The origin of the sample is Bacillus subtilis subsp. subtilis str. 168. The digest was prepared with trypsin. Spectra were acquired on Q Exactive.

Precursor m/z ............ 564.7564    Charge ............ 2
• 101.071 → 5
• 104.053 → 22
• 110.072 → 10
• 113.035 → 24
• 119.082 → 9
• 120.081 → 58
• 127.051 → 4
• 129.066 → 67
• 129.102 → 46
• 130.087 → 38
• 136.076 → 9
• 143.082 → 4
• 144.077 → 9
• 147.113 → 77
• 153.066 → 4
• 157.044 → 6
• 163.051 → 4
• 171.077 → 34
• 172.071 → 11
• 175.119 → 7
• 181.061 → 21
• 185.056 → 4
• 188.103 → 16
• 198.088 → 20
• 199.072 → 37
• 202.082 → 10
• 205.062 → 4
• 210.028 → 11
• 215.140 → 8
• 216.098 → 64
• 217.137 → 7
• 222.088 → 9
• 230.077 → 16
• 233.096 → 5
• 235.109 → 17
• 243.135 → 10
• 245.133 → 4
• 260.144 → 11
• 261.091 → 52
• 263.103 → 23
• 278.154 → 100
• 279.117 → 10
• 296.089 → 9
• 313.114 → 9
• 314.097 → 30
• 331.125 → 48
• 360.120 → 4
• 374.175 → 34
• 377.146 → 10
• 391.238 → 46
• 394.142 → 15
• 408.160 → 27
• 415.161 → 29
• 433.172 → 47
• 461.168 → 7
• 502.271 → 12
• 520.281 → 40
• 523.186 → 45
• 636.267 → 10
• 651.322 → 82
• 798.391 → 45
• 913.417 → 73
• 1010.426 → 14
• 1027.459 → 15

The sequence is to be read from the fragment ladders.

Precursor at m/z 564.7564 and 2+, hence neutral mass 1127.498 Da.

y series, reading in from the C-terminus, initial value water plus a proton (19.018):
y1 147.113: +128.095 = K
y2 278.154: +131.041 = M
y3 391.238: +113.084 = L/I
y4 520.281: +129.043 = E
y5 651.322: +131.041 = M
y6 798.391: +147.069 = F
y7 913.417: +115.026 = D
y8 1027.459: +114.042 = N
MH+ exceeds the last y ion by 101.05, corresponding to T

b series from the N-terminal end, starting value H+ (1.007):
b2 216.098: +215.091 = a gap (could be N + T, or Q + S, in either order)
b3 331.125: +115.027 = D

TNDFMEIMK is the matched peptide, and its calculated mass is 1127.499 Da. The mass differences alone cannot distinguish L from I.

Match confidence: 99%
Peak annotations:
- 147.113: y1
- 278.154: y2
- 391.238: y3
- 520.281: y4
- 651.322: y5
- 798.391: y6
- 913.417: y7
- 1027.459: y8
- 216.098: b2
- 331.125: b3
- 129.102: y1-18
- 130.087: y1-17
- 260.144: y2-18
- 502.271: y4-18
- 1010.426: y8-17
- 198.088: b2-18
- 199.072: b2-17
- 313.114: b3-18
- 314.097: b3-17
- 461.168: b4-17
- 188.103: a2
- 202.082: int ND-28
- 215.140: int EI-28
- 217.137: int IM-28
- 230.077: int ND
- 233.096: int ME-28
- 235.109: int DF-28
- 243.135: int EI
- 245.133: int IM
- 261.091: int ME
- 263.103: int DF
- 279.117: int FM
- 374.175: int MEI
- 377.146: int NDF
- 394.142: int DFM
- 408.160: int FME
- 523.186: int DFME
- 104.053: Imm-M
- 120.081: Imm-F